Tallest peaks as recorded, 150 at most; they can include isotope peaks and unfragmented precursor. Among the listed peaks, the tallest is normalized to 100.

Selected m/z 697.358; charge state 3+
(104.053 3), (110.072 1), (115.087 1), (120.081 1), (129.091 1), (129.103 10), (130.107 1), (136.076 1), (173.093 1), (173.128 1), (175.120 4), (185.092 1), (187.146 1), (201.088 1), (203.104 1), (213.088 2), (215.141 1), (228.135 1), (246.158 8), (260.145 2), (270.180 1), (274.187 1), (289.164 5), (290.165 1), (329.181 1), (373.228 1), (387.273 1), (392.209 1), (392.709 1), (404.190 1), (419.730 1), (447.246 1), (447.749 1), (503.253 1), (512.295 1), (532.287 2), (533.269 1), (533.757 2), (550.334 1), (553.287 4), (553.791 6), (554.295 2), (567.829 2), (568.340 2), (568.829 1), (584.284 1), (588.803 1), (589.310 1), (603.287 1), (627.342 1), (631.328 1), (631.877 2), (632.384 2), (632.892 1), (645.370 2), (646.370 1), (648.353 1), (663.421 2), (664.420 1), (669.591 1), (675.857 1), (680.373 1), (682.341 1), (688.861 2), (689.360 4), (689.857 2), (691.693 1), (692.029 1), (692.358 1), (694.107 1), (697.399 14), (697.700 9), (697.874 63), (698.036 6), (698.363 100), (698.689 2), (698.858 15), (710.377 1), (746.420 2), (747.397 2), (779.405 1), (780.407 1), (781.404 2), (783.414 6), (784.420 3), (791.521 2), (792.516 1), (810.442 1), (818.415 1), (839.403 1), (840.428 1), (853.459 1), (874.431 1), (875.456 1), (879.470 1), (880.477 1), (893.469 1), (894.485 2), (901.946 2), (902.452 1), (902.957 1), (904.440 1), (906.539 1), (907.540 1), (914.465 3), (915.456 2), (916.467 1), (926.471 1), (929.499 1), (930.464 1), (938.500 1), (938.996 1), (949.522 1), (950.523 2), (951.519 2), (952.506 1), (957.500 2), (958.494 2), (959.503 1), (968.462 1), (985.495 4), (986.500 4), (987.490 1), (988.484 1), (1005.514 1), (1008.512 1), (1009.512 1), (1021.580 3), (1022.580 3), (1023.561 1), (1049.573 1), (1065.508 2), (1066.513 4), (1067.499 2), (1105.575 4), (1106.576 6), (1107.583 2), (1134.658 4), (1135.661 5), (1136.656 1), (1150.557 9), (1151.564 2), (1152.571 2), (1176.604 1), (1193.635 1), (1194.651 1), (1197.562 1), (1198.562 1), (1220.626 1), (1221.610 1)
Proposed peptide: GNRIAVGDMAPDFTLKDNR
P(correct): 0.99
Mods: none
Calculated mass: 2089.0375 Da
Cleavages seen: 12 of 18
Protein match: Alkyl hydroperoxide reductase subunit C-like protein (DEACI_2632, A0A8S0X5W7)
Position in protein: 2-20
Taxon: Acididesulfobacillus acetoxydans
Neutral mass: 2089.052 Da
Annotation: y1 (175.12); y2 (289.16); y3 (404.19); y4 (532.29); y5 (645.37); y6 (746.42); y7^2 (447.25); y8 (1008.51); y9 (1105.58); y9^2 (553.29); y10 (1176.60); y10^2 (588.80); b5 (512.30); b8 (783.41); b8^2 (392.21); b9 (914.47); b10 (985.50); b12 (1197.56); b10-NH3 (968.46); b11-NH3 (1065.51); b11-NH3^2 (533.27); a10 (957.50); int AVG (228.14); imm. M (104.05); imm. F (120.08); y2 iso1 (290.17); b8^2 iso1 (392.71); y7^2 iso1 (447.75); y10^2 iso1 (589.31); y5 iso1 (646.37); b8 iso1 (784.42); b10 iso1 (986.50); y8 iso1 (1009.51); y9 iso1 (1106.58); y9 iso2 (1107.58); b12 iso1 (1198.56)
Likely also present: MKLDDKLYLVR/2 at m/z 697.40, with b2 (260.15); y2 (274.19); b3 (373.23); y3 (387.27); y4 (550.33); b5 (603.29); y5 (663.42); y6 (791.52); y7 (906.54); y9 (1134.66)

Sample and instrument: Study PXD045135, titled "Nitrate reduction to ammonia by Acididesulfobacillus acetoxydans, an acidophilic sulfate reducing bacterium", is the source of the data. The origin of the sample is Acididesulfobacillus acetoxydans. Sample conditions: strain: DSM 29876; material: cells; medium: anoxic basal medium with glycerol and yeast extract; time: mid-exponential phase; treatment: sulfate as electron acceptor (20 mM sulfate). Digestion enzyme: trypsin. Fragmentation: HCD; instrument: Orbitrap Exploris 480.